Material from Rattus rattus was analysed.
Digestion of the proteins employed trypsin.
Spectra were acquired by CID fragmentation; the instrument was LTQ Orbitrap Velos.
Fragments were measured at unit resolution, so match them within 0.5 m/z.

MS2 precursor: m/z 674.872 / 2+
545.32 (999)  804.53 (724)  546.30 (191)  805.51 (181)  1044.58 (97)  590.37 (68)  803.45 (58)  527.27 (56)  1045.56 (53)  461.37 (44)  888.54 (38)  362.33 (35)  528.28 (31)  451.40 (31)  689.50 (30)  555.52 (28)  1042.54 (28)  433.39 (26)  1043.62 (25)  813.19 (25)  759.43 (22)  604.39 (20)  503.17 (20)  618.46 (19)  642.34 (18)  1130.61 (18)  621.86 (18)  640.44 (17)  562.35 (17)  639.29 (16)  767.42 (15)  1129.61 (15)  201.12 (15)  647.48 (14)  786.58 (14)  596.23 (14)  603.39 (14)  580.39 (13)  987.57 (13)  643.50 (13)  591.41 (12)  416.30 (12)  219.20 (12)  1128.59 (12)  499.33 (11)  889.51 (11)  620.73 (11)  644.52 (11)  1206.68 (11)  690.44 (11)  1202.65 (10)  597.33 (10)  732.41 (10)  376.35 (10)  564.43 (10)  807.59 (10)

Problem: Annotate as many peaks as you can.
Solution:
y5 545.32
y7 759.43
y8 888.54
b1 362.33
b2 461.37
b3 590.37
b4 689.50
b5 804.53
y5-H2O 527.27
a2 433.39
y5 13C 546.30
b3 13C 591.41
b4 13C 690.44
b5 13C 805.51
y8 13C 889.51

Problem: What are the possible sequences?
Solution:
1. (itraq8)-GVEVDPSVSR - high, 99%

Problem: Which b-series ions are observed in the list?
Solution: b1, b2, b3, b4 and b5.